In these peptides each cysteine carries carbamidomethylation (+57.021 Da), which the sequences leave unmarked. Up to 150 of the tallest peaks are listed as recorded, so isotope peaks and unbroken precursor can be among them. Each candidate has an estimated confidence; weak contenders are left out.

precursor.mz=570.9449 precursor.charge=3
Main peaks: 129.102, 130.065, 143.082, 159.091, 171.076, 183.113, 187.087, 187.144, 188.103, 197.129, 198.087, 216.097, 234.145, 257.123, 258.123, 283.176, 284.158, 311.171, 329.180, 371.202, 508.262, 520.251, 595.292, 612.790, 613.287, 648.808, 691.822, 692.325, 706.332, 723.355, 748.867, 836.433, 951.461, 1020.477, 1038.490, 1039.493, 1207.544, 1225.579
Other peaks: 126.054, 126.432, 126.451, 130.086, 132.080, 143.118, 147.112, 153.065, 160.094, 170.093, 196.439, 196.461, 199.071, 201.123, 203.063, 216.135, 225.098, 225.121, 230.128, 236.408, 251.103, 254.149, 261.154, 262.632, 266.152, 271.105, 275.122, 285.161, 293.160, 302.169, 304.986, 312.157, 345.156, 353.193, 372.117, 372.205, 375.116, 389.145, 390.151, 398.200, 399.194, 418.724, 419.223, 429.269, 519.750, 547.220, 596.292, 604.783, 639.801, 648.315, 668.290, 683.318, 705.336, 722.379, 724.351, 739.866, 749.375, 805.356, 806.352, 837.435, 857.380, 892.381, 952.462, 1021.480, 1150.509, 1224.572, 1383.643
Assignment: NTLSAWSDLQSHHSK, very strong, 99%
Modifications: none; Formula: C73H111N23O25; Intensity explained: 68%; Bonds covered: 13 of 14; From protein: Glucose-6-phosphate isomerase (SMACR_00816, A0A8S9A3C7); Protein positions: 5-19; Protein's organism: Sordaria macrospora; Observed mass: 1709.813 Da; Specificity: one end was not made by the enzyme; Order not fixed by the main ion series: N1-T2
Fragment matches: [(129.102, "y1-H2O"), (130.086, "y1-NH3"), (147.112, "y1"), (159.091, "immonium W"), (160.094, "immonium W iso1"), (183.113, "internal LS-H2O"), (188.103, "a2"), (198.087, "b2-H2O"), (199.071, "b2-NH3"), (201.123, "internal LS"), (216.097, "b2"), (216.135, "y2-H2O"), (225.098, "internal SH"), (230.128, "internal AW-CO"), (234.145, "y2"), (258.123, "internal AW"), (275.122, "internal HH"), (284.158, "internal TLS-H2O"), (285.161, "internal TLS-H2O iso1"), (302.169, "internal TLS"), (311.171, "b3-H2O"), (312.157, "b3-NH3"), (329.180, "b3"), (345.156, "internal SAW"), (353.193, "y3-H2O"), (371.202, "y3"), (372.205, "y3 iso1"), (389.145, "internal WSD"), (390.151, "internal WSD iso1"), (398.200, "b4-H2O"), (418.724, "y7^2"), (508.262, "y4"), (519.750, "y9^2"), (595.292, "y5"), (596.292, "y5 iso1"), (612.790, "y10^2"), (639.801, "y11-NH3^2"), (648.315, "y11^2"), (691.822, "y12^2"), (705.336, "y6-H2O"), (706.332, "y6-NH3"), (723.355, "y6"), (836.433, "y7"), (837.435, "y7 iso1"), (857.380, "b8-H2O"), (951.461, "y8"), (952.462, "y8 iso1"), (1020.477, "y9-H2O"), (1021.480, "y9-H2O iso1"), (1038.490, "y9"), (1039.493, "y9 iso1"), (1207.544, "y10-NH3"), (1224.572, "y10")]

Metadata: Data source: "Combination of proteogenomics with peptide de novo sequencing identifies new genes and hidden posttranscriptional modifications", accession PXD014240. The biological source of the sample is Sordaria macrospora. Conditions of this sample: strain: R19027 (wild type); genotype: wild type; genome: PRJNA391581; material: mycelium; time: 7 days; medium: BMM liquid medium; method: trypsin digestion, pH 8. Enzyme: trypsin.